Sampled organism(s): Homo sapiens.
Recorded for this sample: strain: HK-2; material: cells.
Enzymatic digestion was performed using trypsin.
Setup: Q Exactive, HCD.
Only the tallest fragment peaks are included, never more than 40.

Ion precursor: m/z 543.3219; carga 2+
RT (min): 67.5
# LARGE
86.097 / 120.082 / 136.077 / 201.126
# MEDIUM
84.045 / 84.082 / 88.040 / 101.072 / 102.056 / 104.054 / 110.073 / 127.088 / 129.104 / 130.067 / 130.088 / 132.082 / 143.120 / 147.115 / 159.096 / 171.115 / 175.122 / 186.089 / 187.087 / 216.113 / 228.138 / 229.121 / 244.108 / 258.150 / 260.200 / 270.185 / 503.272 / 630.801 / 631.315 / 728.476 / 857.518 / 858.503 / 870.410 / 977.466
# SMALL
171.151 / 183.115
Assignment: DLEANLAVLK
Reliability: favoured
Not ruled out: none in contention
Matched peaks: 84.05 (imm(E-H2O)); 84.08 (imm(K-NH3)); 86.10 (imm(L/I)); 88.04 (a1); 102.06 (imm(E)); 129.10 (y1-H2O); 130.09 (y1-NH3); 143.12 (internal AV-CO); 147.12 (y1); 171.12 (internal AV); 186.09 (internal AN); 201.13 (a2); 228.14 (internal NL); 229.12 (b2); 260.20 (y2); 728.48 (y7); 857.52 (y8)